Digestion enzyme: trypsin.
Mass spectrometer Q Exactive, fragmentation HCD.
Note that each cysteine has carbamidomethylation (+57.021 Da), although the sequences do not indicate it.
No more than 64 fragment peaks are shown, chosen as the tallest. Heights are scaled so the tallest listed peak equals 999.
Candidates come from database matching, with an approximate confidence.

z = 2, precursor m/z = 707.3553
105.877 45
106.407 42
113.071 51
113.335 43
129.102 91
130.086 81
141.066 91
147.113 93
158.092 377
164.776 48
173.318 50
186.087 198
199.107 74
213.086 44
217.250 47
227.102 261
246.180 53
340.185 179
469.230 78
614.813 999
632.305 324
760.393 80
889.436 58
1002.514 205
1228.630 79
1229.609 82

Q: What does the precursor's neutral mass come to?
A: 1412.696 Da, from (m/z − 1.00728) × 2.

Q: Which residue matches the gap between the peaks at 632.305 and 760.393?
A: Difference 128.088, in line with lysine (K) (residue mass 128.095).

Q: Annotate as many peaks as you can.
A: 614.81 -> y10²⁺; 158.09 -> a2; 632.31 -> y5; 227.10 -> int. PE; 1002.51 -> y8; 186.09 -> b2; 340.19 -> int. PEL; 147.11 -> y1; 129.10 -> y1-H2O; 130.09 -> y1-NH3; 760.39 -> y6; 1228.63 -> y10; 469.23 -> int. PELE; 199.11 -> int. PE-CO; 889.44 -> y7; 246.18 -> y2

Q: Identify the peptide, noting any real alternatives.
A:
1. NAPELEKPECVK [99%]

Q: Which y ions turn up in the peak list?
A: y1, y2, y5, y6, y7, y8 and y10.

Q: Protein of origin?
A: 40S ribosomal protein S15 (TRIADDRAFT_35692, B3RSP2, Trichoplax adhaerens), residues 66 to 77.

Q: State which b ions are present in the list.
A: b2.

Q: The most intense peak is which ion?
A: You are looking at y10²⁺ at m/z 614.813, which corresponds to the last 10 residues (PELEKPECVK), charge 2+.